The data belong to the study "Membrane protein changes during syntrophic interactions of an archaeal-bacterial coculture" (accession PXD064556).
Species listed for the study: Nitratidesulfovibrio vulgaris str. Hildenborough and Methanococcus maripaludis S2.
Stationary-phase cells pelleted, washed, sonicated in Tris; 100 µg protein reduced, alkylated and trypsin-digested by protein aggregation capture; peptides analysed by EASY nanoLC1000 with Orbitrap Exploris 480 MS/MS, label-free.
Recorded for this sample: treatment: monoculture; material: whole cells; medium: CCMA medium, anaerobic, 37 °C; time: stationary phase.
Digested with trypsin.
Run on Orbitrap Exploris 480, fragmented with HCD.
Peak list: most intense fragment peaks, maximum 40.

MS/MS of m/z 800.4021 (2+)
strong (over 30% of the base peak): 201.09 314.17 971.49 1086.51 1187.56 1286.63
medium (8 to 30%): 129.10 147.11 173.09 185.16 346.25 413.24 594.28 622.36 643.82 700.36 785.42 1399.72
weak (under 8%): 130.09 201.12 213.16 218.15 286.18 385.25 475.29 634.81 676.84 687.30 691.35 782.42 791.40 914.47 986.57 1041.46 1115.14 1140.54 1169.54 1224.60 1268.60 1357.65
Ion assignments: 129.10 = y1-H2O; 130.09 = y1-NH3; 147.11 = y1; 173.09 = a2; 185.16 = int. IV-CO; 201.09 = b2; 201.12 = y2-NH3; 213.16 = int. IV; 218.15 = y2; 286.18 = a3; 314.17 = b3; 346.25 = y3; 385.25 = a4; 413.24 = b4; 475.29 = y4; 594.28 = y10^2; 622.36 = y5; 634.81 = y11-H2O^2; 643.82 = y11^2; 691.35 = y12-H2O^2; 700.36 = y12^2; 785.42 = y6; 791.40 = precursor-H2O^2; 914.47 = y7; 971.49 = y8; 1086.51 = y9; 1169.54 = y10-H2O; 1187.56 = y10; 1286.63 = y11; 1399.72 = y12
Interpretation: AEIVTDGEYFEKAK
Confidence: very high, 99%
Other possibilities: none in contention
Monoisotopic mass: 1598.7828 Da; Explained intensity: 92%; Bonds covered: 12 of 13; Order taken from the database: A1-E2